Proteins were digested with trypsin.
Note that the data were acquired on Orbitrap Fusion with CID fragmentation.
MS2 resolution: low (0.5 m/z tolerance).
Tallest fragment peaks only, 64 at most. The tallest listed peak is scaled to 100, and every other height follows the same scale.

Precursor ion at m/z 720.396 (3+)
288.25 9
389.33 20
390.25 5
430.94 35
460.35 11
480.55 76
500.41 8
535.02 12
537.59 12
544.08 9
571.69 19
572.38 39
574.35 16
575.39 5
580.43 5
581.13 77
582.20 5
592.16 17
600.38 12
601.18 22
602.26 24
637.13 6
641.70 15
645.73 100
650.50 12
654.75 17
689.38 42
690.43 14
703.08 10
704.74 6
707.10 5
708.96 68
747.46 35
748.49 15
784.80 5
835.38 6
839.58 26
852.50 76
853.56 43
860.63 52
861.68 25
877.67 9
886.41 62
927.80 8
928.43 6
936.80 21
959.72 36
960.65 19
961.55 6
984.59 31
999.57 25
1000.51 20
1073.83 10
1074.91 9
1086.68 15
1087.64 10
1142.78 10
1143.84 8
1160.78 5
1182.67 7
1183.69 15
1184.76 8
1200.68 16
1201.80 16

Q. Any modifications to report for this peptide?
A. Yes. To report: a TMT 6/10/11-plex tag on the N-terminus.

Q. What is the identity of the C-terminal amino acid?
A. R = arginine.

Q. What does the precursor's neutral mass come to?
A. With 1.00728 as the proton mass, (m/z − 1.00728) × 3 = 2158.166 Da.

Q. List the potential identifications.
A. [+229.1629]-LGSLFLVNSFYDNATLR
Confidence: 99%

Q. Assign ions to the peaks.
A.
y2 288.25
y3 389.33
y3 isotope 390.25
b6(2+) 430.94
y4 460.35
b7(2+) 480.55
y8(2+) 500.41
y9-H2O(2+) 535.02
b8(2+) 537.59
y9(2+) 544.08
y5 574.35
y5 isotope 575.39
b9(2+) 581.13
b4 600.38
y10(2+) 601.18
b10-H2O(2+) 645.73
y11(2+) 650.50
b10(2+) 654.75
y6 689.38
y6 isotope 690.43
y12(2+) 707.10
b5 747.46
b5 isotope 748.49
y7-NH3 835.38
y7 852.50
y7 isotope 853.56
b6 860.63
b6 isotope 861.68
b14(2+) 886.41
b15(2+) 936.80
b7 959.72
b7 isotope 960.65
y8 999.57
y8 isotope 1000.51
b8 1073.83
b8 isotope 1074.91
y9 1086.68
y9 isotope 1087.64
b9-H2O 1142.78
b9-H2O isotope 1143.84
b9 1160.78
y10-H2O 1182.67
y10 1200.68

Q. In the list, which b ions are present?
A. b4, b5, b6, b7, b8, b9, b10, b14 and b15.